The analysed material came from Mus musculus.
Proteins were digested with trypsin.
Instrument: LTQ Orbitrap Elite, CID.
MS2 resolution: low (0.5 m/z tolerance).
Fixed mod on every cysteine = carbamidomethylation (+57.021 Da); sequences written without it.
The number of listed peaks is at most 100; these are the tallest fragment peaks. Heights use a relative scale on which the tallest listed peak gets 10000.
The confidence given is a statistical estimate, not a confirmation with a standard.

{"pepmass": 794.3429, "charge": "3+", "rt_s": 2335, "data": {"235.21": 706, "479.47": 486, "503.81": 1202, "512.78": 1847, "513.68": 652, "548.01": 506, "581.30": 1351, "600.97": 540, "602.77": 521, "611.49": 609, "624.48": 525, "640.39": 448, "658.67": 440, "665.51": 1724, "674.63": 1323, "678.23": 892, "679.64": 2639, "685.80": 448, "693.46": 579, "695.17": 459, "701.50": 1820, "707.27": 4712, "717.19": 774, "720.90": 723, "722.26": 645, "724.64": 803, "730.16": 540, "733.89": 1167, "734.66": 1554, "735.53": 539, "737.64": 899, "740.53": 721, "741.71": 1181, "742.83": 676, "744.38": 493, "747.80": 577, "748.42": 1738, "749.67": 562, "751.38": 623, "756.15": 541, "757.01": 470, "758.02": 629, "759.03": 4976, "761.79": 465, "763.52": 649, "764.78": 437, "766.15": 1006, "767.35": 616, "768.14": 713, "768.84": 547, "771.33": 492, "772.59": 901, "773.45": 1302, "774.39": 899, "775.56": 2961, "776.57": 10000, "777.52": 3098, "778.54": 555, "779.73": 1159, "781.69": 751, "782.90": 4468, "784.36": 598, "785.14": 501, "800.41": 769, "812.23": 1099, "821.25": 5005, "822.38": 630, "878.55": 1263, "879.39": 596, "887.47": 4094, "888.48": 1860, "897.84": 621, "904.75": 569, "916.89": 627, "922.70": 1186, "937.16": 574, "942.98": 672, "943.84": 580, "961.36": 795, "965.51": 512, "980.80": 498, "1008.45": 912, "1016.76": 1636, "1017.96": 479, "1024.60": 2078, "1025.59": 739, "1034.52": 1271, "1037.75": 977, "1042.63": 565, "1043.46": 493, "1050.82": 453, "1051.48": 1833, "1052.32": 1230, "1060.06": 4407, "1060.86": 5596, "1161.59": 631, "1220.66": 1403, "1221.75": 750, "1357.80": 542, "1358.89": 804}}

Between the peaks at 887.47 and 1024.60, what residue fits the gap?
The two peaks differ by 137.13; this matches histidine (H), residue mass 137.06.

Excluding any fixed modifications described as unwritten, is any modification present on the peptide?
No modification to report.

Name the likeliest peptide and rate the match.
YVSFEDRHWHHSCFSCAR (secure)

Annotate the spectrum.
y5 (640.39); y6 (800.41); y7 (887.47); y8 (1024.60); y8++ (512.78); y9 (1161.59); y9++ (581.30); y10++ (674.63); y12++ (821.25); y13++ (878.55); y14++ (942.98); y15++ (1016.76); y15+++ (678.23); y16++ (1060.06); y16+++ (707.27); b8 (1034.52); b9 (1220.66); b10 (1357.80); b10++ (679.64); y10-H2O++ (665.51); a2 (235.21); y7 M+1 (888.48); y8 M+1 (1025.59); b9 M+1 (1221.75)

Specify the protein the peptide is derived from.
Four and a half LIM domains protein 3 (Fhl3, Q9R059), residues 245 to 262.